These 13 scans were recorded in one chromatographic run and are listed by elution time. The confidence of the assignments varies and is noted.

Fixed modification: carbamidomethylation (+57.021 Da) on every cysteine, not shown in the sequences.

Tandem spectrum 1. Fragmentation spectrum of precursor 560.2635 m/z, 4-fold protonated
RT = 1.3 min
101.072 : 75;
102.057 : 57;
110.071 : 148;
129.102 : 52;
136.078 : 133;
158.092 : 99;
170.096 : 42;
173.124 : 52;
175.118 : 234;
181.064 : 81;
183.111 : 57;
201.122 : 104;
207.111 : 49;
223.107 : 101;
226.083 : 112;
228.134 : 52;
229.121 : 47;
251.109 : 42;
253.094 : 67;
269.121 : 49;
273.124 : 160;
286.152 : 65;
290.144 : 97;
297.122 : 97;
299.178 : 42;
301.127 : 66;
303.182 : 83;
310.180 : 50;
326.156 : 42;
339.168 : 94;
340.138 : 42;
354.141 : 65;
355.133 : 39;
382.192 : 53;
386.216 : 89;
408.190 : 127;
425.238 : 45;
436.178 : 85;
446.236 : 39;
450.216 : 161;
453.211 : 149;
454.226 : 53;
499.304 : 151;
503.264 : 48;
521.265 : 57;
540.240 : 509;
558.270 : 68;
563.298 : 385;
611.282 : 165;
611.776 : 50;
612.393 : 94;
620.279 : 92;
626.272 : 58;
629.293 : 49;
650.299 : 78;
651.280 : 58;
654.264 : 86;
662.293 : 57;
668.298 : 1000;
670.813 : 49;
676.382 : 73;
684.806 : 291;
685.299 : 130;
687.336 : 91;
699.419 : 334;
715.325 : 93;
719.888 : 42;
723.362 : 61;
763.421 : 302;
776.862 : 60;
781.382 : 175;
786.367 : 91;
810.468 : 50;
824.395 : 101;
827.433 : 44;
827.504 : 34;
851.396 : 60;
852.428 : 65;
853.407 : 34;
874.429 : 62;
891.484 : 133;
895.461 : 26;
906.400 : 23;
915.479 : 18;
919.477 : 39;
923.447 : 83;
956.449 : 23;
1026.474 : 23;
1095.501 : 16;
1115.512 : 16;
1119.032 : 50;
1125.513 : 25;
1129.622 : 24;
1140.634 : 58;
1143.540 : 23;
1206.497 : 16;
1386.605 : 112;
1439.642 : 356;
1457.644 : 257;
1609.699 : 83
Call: ENAGYHSLRDNEAIGASYDR (0.90)
Modified residues: none
Chemical formula: C93H140N30O35
Intensity explained: 51%
Backbone bonds with an ion: 10 of 19
Order not shown by the fragments: E1-D10
Explained peaks: 102.057 a1, 110.071 imm. H, 136.078 imm. Y, 158.092 y1-NH3, 175.118 y1, 201.122 int SL, 226.083 b2-H2O, 273.124 y2-NH3, 290.144 y2, 297.122 b3-H2O, 354.141 b4-H2O, 382.192 y7-H2O^2, 436.178 y3-NH3, 453.211 y3, 540.240 y4, 611.282 y5, 620.279 b11-H2O^2, 629.293 b11^2, 650.299 b18^3, 651.280 y6-NH3, 654.264 b6-H2O, 668.298 y6, 684.806 b12-H2O^2, 685.299 b12-NH3^2, 776.862 b14-H2O^2, 781.382 y7, 852.428 y8, 1095.501 y10, 1125.513 b10-H2O, 1143.540 b10, 1386.605 b12, 1439.642 b13-H2O, 1457.644 b13

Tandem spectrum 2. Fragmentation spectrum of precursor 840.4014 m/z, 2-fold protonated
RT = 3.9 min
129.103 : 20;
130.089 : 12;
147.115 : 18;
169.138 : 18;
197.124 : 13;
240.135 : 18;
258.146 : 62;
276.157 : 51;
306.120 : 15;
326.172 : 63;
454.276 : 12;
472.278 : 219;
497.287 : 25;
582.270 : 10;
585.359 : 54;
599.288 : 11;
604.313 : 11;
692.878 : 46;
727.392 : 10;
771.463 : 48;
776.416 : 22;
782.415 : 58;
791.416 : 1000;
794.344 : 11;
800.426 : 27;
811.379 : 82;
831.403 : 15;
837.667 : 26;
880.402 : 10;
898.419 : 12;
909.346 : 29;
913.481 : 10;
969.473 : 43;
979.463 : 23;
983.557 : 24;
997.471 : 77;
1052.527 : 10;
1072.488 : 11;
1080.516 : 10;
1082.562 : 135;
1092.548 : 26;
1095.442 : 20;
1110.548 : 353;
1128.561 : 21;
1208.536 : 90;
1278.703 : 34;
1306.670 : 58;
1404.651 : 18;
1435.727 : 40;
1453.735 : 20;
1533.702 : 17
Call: AGS[+79.9663]GSTRPDSVLPVEK (0.95)
Modified residues: phosphorylation on S3
Chemical formula: C67H115N20O28P
Intensity explained: 80%
Backbone bonds with an ion: 7 of 15
Order not shown by the fragments: A1-S3, G4-R7, P8-D9, S10-V11, P13-V14
Explained peaks: 129.103 y1-H2O, 147.115 y1, 258.146 y2-H2O, 276.157 y2, 326.172 int PVE, 472.278 y4, 585.359 y5, 599.288 b7-H3PO4, 604.313 b13-H3PO4^2, 692.878 y13^2, 727.392 y14-H3PO4^2, 771.463 y7, 791.416 parent-H3PO4^2, 811.379 b9-H3PO4, 831.403 parent-H2O^2, 898.419 b10-H3PO4, 909.346 b9, 983.557 y9, 997.471 b11-H3PO4, 1095.442 b11, 1110.548 b12-H3PO4, 1208.536 b12, 1306.670 b14-H3PO4, 1404.651 b14, 1435.727 b15-H3PO4, 1533.702 b15

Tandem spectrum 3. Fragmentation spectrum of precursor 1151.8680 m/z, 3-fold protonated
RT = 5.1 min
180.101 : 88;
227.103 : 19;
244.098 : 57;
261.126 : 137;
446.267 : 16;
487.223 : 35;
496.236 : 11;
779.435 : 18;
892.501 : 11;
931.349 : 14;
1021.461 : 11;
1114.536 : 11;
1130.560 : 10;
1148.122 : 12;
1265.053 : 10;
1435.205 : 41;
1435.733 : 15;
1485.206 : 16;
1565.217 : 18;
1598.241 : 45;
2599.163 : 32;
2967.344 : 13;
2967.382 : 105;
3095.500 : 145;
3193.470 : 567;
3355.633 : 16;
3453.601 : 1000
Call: LM[+15.9949]PEPTAVALLYAQQQQQLMHDNM[+15.9949]GS[+79.9663]GIEK (0.45) or LM[+15.9949]PEPTAVALLYAQQQQQLM[+15.9949]HDNMGS[+79.9663]GIEK (0.10)
Explained peaks under the best match: 227.103 int PE, 261.126 b2, 446.267 y4, 487.223 b4, 931.349 y8, 1435.205 y26-H3PO4^2, 2599.163 y22, 2967.382 y26, 3095.500 y28-H3PO4, 3193.470 y28, 3453.601 parent

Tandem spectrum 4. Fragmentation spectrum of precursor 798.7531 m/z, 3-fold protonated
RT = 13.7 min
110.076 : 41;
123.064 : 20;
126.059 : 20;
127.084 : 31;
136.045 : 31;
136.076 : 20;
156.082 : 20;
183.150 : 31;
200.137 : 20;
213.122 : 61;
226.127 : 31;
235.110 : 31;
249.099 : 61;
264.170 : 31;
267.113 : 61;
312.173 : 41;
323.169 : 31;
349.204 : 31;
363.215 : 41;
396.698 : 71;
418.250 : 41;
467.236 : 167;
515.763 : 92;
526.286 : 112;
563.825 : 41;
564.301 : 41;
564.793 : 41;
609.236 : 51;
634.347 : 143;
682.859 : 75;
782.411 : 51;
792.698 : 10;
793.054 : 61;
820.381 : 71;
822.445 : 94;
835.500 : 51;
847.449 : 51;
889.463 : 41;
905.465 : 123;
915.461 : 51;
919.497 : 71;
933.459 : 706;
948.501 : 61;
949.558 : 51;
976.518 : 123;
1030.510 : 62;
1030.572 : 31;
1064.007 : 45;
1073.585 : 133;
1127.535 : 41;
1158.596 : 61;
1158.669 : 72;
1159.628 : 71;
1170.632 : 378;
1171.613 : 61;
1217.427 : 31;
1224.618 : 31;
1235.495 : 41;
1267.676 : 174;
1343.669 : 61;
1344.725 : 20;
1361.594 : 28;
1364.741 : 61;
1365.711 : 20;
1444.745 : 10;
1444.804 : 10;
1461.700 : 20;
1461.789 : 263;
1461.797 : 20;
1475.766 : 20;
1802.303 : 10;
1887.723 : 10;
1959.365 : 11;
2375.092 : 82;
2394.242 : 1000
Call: RGRSS[+79.9663]PVLPPPPPGPPPPAAQNK (0.80) or RGRS[+79.9663]SPVLPPPPPGPPPPAAQNK (0.15)
Explained peaks under the best match: 312.173 b6-H3PO4^2, 418.250 b8-H3PO4^2, 467.236 b8^2, 515.763 b9^2, 526.286 b5-H3PO4, 563.825 b11-H3PO4^2, 564.301 b10^2, 634.347 y13^2, 682.859 y14^2, 820.381 b7, 822.445 y8, 835.500 b8-H3PO4, 905.465 a8, 915.461 b8-H2O, 919.497 y9, 933.459 b8, 976.518 y10, 1030.510 b9, 1073.585 y11, 1170.632 y12, 1224.618 b11, 1267.676 y13, 1364.741 y14, 1444.745 y15-NH3, 1461.789 y15, 1475.766 b14, 2394.242 parent

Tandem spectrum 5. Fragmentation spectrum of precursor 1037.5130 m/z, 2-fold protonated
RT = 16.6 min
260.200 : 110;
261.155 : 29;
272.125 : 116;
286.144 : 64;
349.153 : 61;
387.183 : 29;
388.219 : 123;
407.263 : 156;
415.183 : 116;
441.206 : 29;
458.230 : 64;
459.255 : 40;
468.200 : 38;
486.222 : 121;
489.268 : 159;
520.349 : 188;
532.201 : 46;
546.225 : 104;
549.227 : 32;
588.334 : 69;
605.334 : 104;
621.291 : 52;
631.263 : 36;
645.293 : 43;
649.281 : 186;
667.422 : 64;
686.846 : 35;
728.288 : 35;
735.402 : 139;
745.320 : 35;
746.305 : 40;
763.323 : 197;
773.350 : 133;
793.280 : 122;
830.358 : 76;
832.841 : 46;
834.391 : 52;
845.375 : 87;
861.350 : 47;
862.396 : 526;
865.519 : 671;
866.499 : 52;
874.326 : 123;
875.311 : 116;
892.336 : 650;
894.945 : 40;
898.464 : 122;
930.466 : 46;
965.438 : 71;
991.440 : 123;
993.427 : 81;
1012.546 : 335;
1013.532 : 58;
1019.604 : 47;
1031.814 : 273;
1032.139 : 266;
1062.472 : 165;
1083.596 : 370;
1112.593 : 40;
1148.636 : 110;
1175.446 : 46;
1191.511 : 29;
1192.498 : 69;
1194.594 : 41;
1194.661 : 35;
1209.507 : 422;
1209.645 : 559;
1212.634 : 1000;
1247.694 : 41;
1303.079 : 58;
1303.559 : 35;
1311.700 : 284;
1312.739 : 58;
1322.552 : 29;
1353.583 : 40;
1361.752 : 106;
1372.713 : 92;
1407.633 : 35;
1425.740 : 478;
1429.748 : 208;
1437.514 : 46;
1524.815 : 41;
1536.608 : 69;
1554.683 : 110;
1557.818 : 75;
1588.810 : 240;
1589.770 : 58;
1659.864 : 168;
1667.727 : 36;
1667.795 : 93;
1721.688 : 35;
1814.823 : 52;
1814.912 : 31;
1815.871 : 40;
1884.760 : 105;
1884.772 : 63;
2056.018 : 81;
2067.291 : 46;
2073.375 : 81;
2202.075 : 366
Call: DVAEAYNVEAM[+15.9949]PTFLFIK (0.99)
Modified residues: oxidation on M11
Chemical formula: C96H144N20O29S
Intensity explained: 56%
Backbone bonds with an ion: 14 of 17
Order not shown by the fragments: D1-V2, P12-T13, I17-K18
Explained peaks: 260.200 y2, 272.125 int AEA, 286.144 b3, 349.153 int AYN, 407.263 y3, 415.183 b4, 468.200 b5-H2O, 486.222 b5, 520.349 y4, 621.291 a6, 631.263 b6-H2O, 649.281 b6, 667.422 y5, 745.320 b7-H2O, 746.305 b7-NH3, 763.323 b7, 845.375 b8-NH3, 862.396 b8, 865.519 y7, 894.945 y15^2, 898.464 y16-CH4SO^2, 930.466 y16^2, 991.440 b9, 1012.546 y8, 1062.472 b10, 1083.596 y9, 1148.636 y10-CH4SO, 1191.511 b11-H2O, 1192.498 b11-NH3, 1209.507 b11, 1212.634 y10, 1311.700 y11, 1361.752 y12-CH4SO, 1407.633 b13, 1425.740 y12, 1524.815 y13-CH4SO, 1554.683 b14, 1588.810 y13, 1659.864 y14, 1667.795 b15, 1814.823 b16

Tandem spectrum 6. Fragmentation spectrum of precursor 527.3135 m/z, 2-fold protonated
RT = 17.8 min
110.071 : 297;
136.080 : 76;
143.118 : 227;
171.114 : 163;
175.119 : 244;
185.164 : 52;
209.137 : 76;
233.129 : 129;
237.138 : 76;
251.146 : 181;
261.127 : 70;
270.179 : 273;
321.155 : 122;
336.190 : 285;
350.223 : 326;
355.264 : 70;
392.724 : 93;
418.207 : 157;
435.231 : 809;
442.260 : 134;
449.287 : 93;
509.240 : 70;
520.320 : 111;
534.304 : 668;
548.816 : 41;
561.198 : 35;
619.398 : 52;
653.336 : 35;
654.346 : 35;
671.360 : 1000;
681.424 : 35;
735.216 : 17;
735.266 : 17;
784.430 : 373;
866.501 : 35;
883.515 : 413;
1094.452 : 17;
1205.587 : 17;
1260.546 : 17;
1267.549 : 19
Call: AVVIHVPYR (0.99)
Modified residues: none
Chemical formula: C50H80N14O11
Intensity explained: 75%
Backbone bonds with an ion: 6 of 8
Order not shown by the fragments: A1-V2, P7-Y8
Explained peaks: 110.071 imm. H, 143.118 a2, 171.114 b2, 175.119 y1, 270.179 b3, 321.155 y2-NH3, 336.190 y5^2, 392.724 y6^2, 418.207 y3-NH3, 435.231 y3, 442.260 y7^2, 449.287 int VVIH, 520.320 b5, 534.304 y4, 619.398 b6, 654.346 y5-NH3, 671.360 y5, 866.501 y7-NH3, 883.515 y7

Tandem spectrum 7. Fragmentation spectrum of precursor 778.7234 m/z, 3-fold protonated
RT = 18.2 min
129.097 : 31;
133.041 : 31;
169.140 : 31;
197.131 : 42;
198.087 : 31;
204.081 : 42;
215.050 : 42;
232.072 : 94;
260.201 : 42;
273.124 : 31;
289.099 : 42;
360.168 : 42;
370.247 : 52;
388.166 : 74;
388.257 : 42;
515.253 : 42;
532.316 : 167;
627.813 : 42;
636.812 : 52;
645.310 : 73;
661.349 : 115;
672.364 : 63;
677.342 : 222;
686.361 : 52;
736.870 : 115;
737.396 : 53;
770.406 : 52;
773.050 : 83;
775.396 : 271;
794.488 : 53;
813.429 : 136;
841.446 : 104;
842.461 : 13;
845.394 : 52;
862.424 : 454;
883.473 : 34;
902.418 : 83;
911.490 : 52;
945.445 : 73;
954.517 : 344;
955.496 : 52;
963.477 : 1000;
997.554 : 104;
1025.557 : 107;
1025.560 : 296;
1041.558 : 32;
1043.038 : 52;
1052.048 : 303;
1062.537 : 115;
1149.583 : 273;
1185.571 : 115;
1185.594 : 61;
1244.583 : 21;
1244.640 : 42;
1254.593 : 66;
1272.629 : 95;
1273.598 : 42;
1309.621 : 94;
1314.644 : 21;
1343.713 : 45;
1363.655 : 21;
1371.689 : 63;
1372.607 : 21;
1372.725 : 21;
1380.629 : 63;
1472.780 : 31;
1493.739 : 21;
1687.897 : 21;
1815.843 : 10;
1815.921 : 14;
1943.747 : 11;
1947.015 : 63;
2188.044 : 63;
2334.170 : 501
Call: ACGVTRPVIACSVTSNEGSQLK (0.99)
Modified residues: only the fixed ones
Chemical formula: C95H164N30O34S2
Intensity explained: 75%
Backbone bonds with an ion: 17 of 21
Order not shown by the fragments: A1-C2, T5-R6, P7-V8, G18-S19
Explained peaks: 204.081 a2, 232.072 b2, 260.201 y2, 289.099 b3, 370.247 y3-H2O, 388.166 b4, 388.257 y3, 532.316 y5, 627.813 b12-H2O^2, 636.812 b12^2, 645.310 b6, 661.349 y6, 677.342 b13-H2O^2, 736.870 b14^2, 773.050 parent-NH3^3, 775.396 y7, 841.446 b8, 845.394 y8-NH3, 862.424 y8, 945.445 y9-H2O, 954.517 b9, 963.477 y9, 1025.557 b10, 1043.038 y20-H2O^2, 1052.048 y20^2, 1062.537 y10, 1149.583 y11, 1185.594 b11, 1254.593 b12-H2O, 1272.629 b12, 1309.621 y12, 1371.689 b13, 1380.629 y13, 1493.739 y14, 1947.015 y18, 2188.044 b21, 2334.170 parent

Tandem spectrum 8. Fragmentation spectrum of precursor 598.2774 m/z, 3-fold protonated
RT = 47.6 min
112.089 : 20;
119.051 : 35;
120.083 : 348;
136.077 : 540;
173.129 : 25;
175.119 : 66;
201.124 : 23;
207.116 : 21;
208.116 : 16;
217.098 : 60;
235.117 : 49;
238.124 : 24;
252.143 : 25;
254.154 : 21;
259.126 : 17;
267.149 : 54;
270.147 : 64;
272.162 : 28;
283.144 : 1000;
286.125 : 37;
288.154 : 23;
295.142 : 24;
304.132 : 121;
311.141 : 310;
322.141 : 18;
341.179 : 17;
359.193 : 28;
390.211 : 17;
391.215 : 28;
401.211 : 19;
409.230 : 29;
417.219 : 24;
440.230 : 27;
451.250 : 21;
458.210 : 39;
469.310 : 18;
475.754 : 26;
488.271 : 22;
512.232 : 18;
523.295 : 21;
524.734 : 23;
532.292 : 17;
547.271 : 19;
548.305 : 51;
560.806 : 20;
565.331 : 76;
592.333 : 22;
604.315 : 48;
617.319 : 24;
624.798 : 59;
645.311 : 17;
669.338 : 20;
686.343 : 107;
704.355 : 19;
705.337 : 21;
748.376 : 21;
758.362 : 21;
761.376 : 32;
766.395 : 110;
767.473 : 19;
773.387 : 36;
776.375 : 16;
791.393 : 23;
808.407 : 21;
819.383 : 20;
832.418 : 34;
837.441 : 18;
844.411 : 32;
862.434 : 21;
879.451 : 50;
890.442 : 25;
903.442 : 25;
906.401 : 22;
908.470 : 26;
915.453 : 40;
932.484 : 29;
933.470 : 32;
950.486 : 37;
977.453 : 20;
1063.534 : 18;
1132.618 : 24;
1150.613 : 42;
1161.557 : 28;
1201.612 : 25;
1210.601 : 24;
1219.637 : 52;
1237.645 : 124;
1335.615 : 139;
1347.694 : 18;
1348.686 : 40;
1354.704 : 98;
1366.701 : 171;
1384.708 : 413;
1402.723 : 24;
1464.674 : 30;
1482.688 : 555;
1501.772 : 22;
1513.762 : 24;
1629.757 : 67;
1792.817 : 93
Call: YFFSSLAASSS[+79.9663]PHRR (0.60) or YFFSSLAAS[+79.9663]SSPHRR (0.25) or YFFSSLAASS[+79.9663]SPHRR (0.15)
Explained peaks under the best match: 112.089 imm. R-NH3, 120.083 imm. F, 136.077 imm. Y, 173.129 int SL-CO, 175.119 y1, 201.124 int SL, 235.117 int PH, 270.147 int SSL-H2O, 272.162 int SLA, 283.144 a2, 288.154 int SSL, 304.132 int FSS-H2O, 311.141 b2, 322.141 int FSS, 359.193 int SSLA, 440.230 y8-H3PO4^2, 451.250 y3-NH3, 458.210 b3, 475.754 y9-H3PO4^2, 524.734 y9^2, 532.292 y10-H3PO4^2, 548.305 y4-NH3, 565.331 y4, 624.798 y11^2, 766.395 y14-H3PO4^2, 808.407 y7-H3PO4, 879.451 y8-H3PO4, 906.401 y7, 950.486 y9-H3PO4, 1150.613 y11-H3PO4, 1161.557 y10, 1237.645 y12-H3PO4, 1335.615 y12, 1384.708 y13-H3PO4, 1464.674 y13-H2O, 1482.688 y13, 1629.757 y14, 1792.817 parent

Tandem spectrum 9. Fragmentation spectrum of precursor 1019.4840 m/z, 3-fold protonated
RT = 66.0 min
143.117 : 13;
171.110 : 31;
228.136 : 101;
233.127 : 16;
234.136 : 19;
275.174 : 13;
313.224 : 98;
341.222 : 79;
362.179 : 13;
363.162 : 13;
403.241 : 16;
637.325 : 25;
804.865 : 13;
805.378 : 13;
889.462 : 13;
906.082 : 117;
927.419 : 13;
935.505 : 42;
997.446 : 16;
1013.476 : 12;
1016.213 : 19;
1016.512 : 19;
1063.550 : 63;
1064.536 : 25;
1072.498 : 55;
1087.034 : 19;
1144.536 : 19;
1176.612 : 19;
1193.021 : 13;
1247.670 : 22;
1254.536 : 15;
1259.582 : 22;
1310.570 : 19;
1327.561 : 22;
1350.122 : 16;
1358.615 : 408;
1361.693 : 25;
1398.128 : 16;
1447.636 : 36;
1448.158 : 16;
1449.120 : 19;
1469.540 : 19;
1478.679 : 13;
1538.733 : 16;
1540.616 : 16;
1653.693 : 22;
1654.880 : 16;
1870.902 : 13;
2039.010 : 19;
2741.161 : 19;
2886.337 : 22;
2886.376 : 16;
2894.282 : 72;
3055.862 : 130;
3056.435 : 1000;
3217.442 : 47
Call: AVGLPTDDDMGNSEVGHNALGAGQIYAQGAK (0.90)
Modified residues: none
Chemical formula: C128H202N38O47S
Intensity explained: 69%
Backbone bonds with an ion: 13 of 30
Order not shown by the fragments: A1-V2, P5-T6, M10-E14, V15-H17, A19-L20, G21-A22, G23-I25, Y26-Q28, G29-K31
Explained peaks: 143.117 a2, 171.110 b2, 228.136 b3, 275.174 y3, 313.224 a4, 341.222 b4, 637.325 y6, 935.505 y9, 997.446 b20^2, 1013.476 parent-H2O^3, 1063.550 y11, 1087.034 y22^2, 1144.536 y23^2, 1247.670 y13, 1259.582 y25^2, 1350.122 y27-NH3^2, 1358.615 y27^2, 1361.693 y14, 1654.880 y17, 2886.337 y29, 3056.435 parent

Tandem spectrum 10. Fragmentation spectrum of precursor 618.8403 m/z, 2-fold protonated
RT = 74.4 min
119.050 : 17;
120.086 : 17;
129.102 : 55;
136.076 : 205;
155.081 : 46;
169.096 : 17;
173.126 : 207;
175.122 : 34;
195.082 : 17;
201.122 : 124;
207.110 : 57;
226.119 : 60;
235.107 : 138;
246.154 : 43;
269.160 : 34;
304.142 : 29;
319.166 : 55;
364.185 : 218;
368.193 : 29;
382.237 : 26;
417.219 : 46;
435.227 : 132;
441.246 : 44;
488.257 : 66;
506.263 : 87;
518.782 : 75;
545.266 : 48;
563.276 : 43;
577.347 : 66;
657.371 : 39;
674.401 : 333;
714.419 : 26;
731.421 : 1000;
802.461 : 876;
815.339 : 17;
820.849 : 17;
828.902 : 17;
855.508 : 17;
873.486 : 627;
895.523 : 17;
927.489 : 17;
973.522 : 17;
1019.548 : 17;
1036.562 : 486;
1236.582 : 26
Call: SLYAAGPALFAR (0.99)
Modified residues: none
Chemical formula: C58H89N15O15
Intensity explained: 90%
Backbone bonds with an ion: 8 of 11
Order not shown by the fragments: S1-L2, A8-F10
Explained peaks: 136.076 imm. Y, 155.081 int GP, 169.096 int PA, 173.126 a2, 175.122 y1, 201.122 b2, 226.119 int AGP, 235.107 int YA, 246.154 y2, 364.185 b3, 417.219 b4-H2O, 435.227 b4, 488.257 b5-H2O, 506.263 b5, 518.782 y10^2, 545.266 b6-H2O, 563.276 b6, 577.347 y5, 657.371 y6-NH3, 674.401 y6, 731.421 y7, 802.461 y8, 873.486 y9, 973.522 b10-H2O, 1019.548 y10-NH3, 1036.562 y10

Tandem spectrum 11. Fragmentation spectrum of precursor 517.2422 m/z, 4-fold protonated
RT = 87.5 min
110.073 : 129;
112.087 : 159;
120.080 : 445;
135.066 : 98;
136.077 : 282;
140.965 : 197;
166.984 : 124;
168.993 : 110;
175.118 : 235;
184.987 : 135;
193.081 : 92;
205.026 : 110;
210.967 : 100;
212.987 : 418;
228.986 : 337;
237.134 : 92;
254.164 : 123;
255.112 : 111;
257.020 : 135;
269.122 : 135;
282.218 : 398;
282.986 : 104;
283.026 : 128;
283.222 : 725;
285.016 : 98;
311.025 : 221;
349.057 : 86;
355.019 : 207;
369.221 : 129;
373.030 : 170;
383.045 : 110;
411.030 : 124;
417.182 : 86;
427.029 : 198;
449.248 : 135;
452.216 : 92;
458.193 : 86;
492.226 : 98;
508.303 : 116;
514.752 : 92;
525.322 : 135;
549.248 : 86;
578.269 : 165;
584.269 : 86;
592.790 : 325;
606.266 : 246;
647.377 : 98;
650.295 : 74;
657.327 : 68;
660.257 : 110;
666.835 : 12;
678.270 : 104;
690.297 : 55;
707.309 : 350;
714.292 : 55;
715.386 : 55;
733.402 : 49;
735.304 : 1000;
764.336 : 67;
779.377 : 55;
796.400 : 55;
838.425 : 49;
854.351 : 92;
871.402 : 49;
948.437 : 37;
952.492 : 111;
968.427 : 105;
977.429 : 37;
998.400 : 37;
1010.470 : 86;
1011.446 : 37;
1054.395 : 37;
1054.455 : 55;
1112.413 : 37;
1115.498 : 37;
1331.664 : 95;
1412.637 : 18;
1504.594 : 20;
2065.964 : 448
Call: GGYRDGEFGDDSERPPRR (0.90)
Modified residues: none
Chemical formula: C85H128N30O31
Intensity explained: 35%
Backbone bonds with an ion: 7 of 17
Order not shown by the fragments: G1-D5, G9-D11, S12-R14, P15-R17
Explained peaks: 112.087 imm. R-NH3, 120.080 imm. F, 136.077 imm. Y, 175.118 y1, 417.182 b4-NH3, 449.248 y7^2, 508.303 y4-NH3, 525.322 y4, 549.248 b5, 578.269 a6, 584.269 y10-NH3^2, 592.790 y10^2, 606.266 b6, 657.327 y11-H2O^2, 707.309 a7, 735.304 b7, 1331.664 y11

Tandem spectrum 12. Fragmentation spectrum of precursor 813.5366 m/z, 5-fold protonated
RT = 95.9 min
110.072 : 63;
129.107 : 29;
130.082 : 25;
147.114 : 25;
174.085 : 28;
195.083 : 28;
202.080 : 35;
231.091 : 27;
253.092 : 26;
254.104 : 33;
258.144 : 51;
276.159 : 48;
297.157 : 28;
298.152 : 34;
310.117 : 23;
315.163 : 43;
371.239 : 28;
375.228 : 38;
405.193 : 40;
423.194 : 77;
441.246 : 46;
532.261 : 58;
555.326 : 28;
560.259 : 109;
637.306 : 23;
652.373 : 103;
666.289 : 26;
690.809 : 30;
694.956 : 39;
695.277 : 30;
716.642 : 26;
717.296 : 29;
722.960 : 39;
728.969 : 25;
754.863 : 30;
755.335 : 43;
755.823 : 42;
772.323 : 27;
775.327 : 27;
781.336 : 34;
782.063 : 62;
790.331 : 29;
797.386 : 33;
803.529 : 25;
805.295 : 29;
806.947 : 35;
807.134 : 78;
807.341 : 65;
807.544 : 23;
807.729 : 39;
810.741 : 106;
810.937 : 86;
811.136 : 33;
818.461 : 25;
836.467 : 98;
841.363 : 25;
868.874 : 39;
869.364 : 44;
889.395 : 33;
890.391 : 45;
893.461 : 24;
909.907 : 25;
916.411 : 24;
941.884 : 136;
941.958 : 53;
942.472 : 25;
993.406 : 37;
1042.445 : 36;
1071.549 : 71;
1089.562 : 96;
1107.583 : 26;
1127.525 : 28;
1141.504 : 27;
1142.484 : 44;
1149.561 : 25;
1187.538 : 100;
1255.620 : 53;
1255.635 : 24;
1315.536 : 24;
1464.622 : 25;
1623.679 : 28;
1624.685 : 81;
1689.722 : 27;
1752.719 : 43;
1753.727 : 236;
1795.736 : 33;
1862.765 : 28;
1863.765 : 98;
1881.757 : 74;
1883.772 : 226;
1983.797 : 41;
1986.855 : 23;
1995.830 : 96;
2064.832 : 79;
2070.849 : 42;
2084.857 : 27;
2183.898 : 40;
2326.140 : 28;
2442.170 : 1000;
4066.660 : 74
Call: NSIAGHGHDHDHGQDTGGSNSTEEDEDDAAM[+15.9949]REAEVEK (0.90)
Modified residues: oxidation on M31
Chemical formula: C158H239N53O72S
Intensity explained: 15%
Backbone bonds with an ion: 13 of 37
Order not shown by the fragments: N1-S2, A4-G7, H8-D9, H10-G17, G18-S19, N20-T22, D25-D28, A29-E35
Explained peaks: 110.072 imm. H, 147.114 y1, 174.085 a2, 202.080 b2, 258.144 y2-H2O, 276.159 y2, 297.157 b3-H2O, 315.163 b3, 375.228 y3, 637.306 b7, 868.874 b17^2, 889.395 b9, 1149.561 y10, 1623.679 y14, 1752.719 y15, 1862.765 b19-H2O, 1863.765 b19-NH3, 1881.757 y16, 2064.832 b21-NH3, 2183.898 y19

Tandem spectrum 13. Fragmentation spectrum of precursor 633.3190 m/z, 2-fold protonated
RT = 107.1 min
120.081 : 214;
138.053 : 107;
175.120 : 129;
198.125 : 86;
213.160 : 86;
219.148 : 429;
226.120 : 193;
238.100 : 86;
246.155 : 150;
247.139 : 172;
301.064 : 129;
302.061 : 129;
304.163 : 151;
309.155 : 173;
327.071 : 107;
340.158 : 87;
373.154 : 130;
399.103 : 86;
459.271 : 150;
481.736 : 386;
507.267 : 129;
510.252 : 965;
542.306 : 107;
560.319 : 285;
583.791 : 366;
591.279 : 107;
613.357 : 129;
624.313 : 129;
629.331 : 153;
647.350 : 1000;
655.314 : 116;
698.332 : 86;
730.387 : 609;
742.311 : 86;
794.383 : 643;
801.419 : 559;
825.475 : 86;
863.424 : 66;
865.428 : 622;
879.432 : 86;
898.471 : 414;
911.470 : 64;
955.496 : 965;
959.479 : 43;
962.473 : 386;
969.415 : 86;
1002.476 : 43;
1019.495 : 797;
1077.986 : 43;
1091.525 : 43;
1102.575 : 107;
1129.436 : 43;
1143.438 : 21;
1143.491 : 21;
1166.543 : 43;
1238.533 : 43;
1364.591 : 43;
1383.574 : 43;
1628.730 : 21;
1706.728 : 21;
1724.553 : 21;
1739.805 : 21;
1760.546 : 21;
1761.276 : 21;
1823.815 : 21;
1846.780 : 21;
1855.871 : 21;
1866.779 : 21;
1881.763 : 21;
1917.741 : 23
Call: VFGPAM[+15.9949]STNVAR (0.99)
Modified residues: oxidation on M6
Chemical formula: C54H88N16O17S
Intensity explained: 75%
Backbone bonds with an ion: 10 of 11
Order not shown by the fragments: N9-V10
Explained peaks: 120.081 imm. F, 175.120 y1, 219.148 a2, 226.120 int GPA, 246.155 y2, 304.163 b3, 373.154 int GPAM[+15.9949], 459.271 y4, 481.736 y9^2, 510.252 y10^2, 542.306 y5-H2O, 560.319 y5, 583.791 y11^2, 624.313 parent-H2O^2, 629.331 y6-H2O, 647.350 y6, 730.387 y7-CH4SO, 794.383 y7, 801.419 y8-CH4SO, 865.428 y8, 955.496 y10-CH4SO, 962.473 y9, 1002.476 b10-H2O, 1019.495 y10, 1091.525 b11, 1102.575 y11-CH4SO, 1166.543 y11

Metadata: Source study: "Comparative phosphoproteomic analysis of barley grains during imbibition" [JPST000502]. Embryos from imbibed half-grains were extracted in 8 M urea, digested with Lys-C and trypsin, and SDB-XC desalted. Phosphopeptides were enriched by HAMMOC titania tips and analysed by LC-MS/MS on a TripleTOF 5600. Sample conditions: organism: Hordeum vulgare; strain: Golden Promise; material: embryo; extract: phosphopeptide enrichment (HAMMOC, titania). Digestion enzyme: trypsin. Spectra were acquired on TripleTOF 5600.